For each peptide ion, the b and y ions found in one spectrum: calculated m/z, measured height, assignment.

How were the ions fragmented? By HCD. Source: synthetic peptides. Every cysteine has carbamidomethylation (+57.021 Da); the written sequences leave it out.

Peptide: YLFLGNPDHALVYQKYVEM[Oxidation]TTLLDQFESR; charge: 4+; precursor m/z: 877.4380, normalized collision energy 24
- 175.119	7 = y1
- 262.151	11 = y2
- 277.155	83 = b2
- 333.664	2 = y5^2
- 391.194	13 = y3
- 424.223	40 = b3
- 447.719	12 = y7^2
- 504.261	10 = y8^2
- 537.307	11 = b4
- 538.262	20 = y4
- 554.785	3 = y9^2
- 564.777	3 = b10^2
- 594.329	3 = b5
- 605.309	4 = y10^2
- 621.319	6 = b11^2
- 666.321	24 = y5
- 670.854	7 = b12^2
- 708.372	4 = b6
- 752.385	5 = b13^2
- 766.714	6 = b19^3
- 781.348	77 = y6
- 800.396	6 = b20^3
- 805.424	5 = b7
- 816.414	8 = b14^2
- 871.773	26 = b22^3
- 894.432	65 = y7
- 901.443	4 = y22^3
- 909.468	7 = b23^3
- 933.793	5 = y23^3
- 938.461	8 = y15^2
- 971.808	8 = y24^3
- 990.815	35 = y25^3
- 1007.516	33 = y8
- 1011.528	10 = b17^2
- 1028.510	29 = y26^3
- 1076.049	6 = b18^2
- 1077.532	100 = y27^3
- 1084.022	7 = y17^2
- 1108.563	10 = y9
- 1209.611	10 = y10
- 1225.617	6 = y20^2
- 1241.631	19 = b11
- 1250.615	10 = b21^2
- 1307.156	12 = b22^2

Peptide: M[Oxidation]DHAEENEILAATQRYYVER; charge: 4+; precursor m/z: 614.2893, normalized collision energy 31
- 175.119	9 = y1
- 400.129	1 = b3
- 403.230	1 = y3
- 422.151	2 = b7^2
- 471.166	2 = b4
- 486.672	11 = b8^2
- 507.262	1 = y7^2
- 543.214	2 = b9^2
- 557.786	6 = y8^2
- 566.293	1 = y4
- 593.304	23 = y9^2
- 600.208	4 = b5
- 628.823	63 = y10^2
- 685.365	100 = y11^2
- 729.251	6 = b6
- 729.357	1 = y5
- 741.907	20 = y12^2
- 806.428	3 = y13^2
- 843.294	8 = b7
- 863.450	1 = y14^2
- 972.336	26 = b8
- 1085.420	5 = b9

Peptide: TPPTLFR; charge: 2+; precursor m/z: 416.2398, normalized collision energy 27
- 175.119	2 = y1
- 199.108	15 = b2
- 296.160	1 = b3
- 317.190	15 = y5^2
- 322.187	1 = y2
- 365.716	47 = y6^2
- 435.271	3 = y3
- 536.319	9 = y4
- 633.372	100 = y5
- 730.425	3 = y6

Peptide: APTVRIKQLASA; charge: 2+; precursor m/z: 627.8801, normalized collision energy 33
- 169.097	27 = b2
- 177.087	36 = y2
- 248.124	10 = y3
- 270.145	11 = b3
- 361.208	5 = y4
- 383.750	6 = b7^2
- 447.780	44 = b8^2
- 489.267	7 = y5
- 504.322	100 = b9^2
- 525.314	26 = b5
- 539.840	67 = b10^2
- 583.356	36 = b11^2
- 592.362	39 = y11^2
- 638.398	18 = b6
- 766.493	43 = b7
- 886.547	5 = y8
- 894.552	30 = b8
- 1007.636	24 = b9
- 1086.663	21 = y10

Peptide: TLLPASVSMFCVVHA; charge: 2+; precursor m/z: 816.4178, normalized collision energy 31
- 215.139	100 = b2
- 227.114	38 = y2
- 326.182	12 = y3
- 328.223	9 = b3
- 425.251	5 = y4
- 496.313	1 = b5
- 583.345	1 = b6
- 585.281	13 = y5
- 652.810	42 = y12^2
- 682.413	1 = b7
- 709.352	10 = y13^2
- 732.350	18 = y6
- 863.390	13 = y7
- 950.422	49 = y8
- 1049.491	14 = y9
- 1136.523	34 = y10
- 1207.560	19 = y11
- 1304.613	66 = y12
- 1417.697	3 = y13